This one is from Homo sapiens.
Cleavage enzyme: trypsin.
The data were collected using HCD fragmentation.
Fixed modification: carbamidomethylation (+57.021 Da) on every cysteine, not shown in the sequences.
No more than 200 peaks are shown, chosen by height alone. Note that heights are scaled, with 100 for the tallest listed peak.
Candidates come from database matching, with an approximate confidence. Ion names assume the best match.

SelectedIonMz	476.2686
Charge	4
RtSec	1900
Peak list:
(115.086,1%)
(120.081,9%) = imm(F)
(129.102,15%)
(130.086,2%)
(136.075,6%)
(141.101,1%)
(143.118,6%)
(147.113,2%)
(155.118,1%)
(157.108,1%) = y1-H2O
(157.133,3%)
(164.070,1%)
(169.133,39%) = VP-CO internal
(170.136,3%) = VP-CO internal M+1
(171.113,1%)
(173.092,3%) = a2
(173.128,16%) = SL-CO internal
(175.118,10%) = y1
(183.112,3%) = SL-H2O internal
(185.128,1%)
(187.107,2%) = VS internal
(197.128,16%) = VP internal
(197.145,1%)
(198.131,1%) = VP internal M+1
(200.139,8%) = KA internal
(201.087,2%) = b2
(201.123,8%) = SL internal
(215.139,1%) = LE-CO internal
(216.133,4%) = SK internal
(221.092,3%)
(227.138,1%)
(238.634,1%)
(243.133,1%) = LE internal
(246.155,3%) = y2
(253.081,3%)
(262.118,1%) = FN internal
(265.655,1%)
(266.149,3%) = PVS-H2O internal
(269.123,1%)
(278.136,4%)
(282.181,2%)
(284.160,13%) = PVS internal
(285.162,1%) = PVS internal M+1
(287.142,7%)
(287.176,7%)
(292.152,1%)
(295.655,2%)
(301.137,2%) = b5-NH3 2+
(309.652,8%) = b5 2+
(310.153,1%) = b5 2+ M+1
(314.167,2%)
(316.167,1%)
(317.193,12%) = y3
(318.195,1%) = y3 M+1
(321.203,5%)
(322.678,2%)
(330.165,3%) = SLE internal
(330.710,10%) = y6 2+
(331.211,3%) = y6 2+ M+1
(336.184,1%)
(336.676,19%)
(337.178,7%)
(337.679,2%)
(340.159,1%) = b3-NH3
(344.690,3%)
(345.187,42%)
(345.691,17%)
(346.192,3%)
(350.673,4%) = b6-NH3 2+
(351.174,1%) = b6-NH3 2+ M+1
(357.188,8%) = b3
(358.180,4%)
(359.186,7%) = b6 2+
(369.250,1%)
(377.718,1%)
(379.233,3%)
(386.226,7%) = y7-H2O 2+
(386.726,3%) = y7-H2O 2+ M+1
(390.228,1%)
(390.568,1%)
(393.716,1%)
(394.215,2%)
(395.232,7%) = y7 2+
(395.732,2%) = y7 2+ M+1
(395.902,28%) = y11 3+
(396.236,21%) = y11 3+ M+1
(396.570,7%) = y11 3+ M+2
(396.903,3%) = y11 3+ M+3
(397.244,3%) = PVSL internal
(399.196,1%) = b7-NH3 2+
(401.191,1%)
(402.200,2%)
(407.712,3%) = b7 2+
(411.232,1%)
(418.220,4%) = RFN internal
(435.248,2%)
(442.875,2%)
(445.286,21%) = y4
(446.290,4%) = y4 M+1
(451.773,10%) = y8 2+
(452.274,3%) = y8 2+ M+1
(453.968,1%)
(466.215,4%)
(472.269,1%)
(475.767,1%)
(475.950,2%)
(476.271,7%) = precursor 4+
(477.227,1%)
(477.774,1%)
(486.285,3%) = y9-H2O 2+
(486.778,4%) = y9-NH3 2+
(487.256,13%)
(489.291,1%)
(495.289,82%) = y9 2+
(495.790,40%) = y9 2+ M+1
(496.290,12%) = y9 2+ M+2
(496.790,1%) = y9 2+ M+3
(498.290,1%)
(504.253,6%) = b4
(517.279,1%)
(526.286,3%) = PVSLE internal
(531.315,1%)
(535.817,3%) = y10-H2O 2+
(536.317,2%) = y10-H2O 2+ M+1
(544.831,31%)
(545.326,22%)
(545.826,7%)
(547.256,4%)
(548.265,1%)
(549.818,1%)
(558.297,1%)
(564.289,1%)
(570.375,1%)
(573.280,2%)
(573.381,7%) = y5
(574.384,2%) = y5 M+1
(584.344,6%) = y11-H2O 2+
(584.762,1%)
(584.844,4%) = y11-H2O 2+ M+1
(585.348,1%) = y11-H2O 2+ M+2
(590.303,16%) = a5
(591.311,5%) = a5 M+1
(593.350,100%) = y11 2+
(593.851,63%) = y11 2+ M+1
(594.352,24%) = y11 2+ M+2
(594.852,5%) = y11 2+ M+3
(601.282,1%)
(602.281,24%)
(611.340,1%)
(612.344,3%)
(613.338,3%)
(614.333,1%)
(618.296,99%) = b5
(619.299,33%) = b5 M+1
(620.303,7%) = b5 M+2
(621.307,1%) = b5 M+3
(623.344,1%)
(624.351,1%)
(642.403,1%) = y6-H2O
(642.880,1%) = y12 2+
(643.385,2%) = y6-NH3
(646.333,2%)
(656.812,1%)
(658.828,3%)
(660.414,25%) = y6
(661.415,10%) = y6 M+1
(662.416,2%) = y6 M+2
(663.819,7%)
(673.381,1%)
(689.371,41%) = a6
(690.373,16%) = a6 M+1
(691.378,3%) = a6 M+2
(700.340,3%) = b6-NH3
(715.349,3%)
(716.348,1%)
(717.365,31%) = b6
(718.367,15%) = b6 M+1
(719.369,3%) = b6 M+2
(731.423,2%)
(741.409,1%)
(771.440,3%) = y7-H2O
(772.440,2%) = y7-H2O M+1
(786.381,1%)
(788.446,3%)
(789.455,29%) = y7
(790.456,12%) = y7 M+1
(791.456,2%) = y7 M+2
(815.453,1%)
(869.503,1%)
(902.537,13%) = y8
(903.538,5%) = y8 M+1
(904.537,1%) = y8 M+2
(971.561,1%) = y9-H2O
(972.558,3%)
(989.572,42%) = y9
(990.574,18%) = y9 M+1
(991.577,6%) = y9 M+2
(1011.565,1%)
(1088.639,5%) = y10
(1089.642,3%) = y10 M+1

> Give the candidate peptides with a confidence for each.
AERFNVPVSLESKKAAR
How sure: confident

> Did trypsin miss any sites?
3: after R3, K13 and K14.

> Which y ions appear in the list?
y1, y2, y3, y4, y5, y6, y7, y8, y9, y10, y11 and y12.